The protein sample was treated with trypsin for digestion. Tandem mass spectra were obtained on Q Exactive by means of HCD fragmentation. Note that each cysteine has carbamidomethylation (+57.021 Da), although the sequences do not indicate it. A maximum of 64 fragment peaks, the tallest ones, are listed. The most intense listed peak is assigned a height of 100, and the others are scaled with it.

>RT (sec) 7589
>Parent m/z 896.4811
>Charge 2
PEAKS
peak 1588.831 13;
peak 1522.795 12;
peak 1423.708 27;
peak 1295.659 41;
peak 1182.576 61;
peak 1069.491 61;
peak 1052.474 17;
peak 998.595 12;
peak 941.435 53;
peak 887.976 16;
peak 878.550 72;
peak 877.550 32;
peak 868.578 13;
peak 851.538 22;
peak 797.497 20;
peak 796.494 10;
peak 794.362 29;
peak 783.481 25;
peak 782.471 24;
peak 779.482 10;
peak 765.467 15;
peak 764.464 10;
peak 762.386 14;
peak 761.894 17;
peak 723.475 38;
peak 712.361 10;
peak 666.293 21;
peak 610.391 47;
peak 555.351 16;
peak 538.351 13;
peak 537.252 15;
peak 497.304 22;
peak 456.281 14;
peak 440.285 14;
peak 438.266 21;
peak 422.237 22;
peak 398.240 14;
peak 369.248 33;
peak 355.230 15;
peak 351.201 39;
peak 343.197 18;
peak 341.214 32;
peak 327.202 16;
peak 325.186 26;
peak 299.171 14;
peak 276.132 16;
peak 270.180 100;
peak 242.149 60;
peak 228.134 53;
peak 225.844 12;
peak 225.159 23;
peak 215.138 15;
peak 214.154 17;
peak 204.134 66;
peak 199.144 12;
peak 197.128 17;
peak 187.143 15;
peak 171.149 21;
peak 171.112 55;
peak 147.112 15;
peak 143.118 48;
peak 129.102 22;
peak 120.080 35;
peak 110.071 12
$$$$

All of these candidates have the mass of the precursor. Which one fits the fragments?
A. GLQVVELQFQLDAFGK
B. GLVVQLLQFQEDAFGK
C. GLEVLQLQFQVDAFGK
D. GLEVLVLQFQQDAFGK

Candidate B.

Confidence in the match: 0.99
Ions assigned: b3 = 270.180, y2 = 204.134, y10 = 1182.576, y9 = 1069.491, int. QL = 242.149, b2 = 171.112, int. VQ = 228.134, y8 = 941.435, a2 = 143.118, b6 = 610.391, y11 = 1295.659, y3 = 351.201, b7 = 723.475, imm(F) = 120.080, b4 = 369.248, int. VQL = 341.214, y7 = 794.362, y12 = 1423.708, b5 = 497.304, y4 = 422.237, y1-H2O = 129.102, b8 = 851.538, int. VV-CO = 171.149, y9-NH3 = 1052.474, int. QL-CO = 214.154, y13^2+ = 761.894, parent-NH3^2+ = 887.976, int. QF = 276.132, int. VVQ = 327.202, y1 = 147.112, int. QLL = 355.230, int. LVVQ = 440.285, b14 = 1588.831, b9 = 998.595, int. VV = 199.144, y13 = 1522.795, y12^2+ = 712.361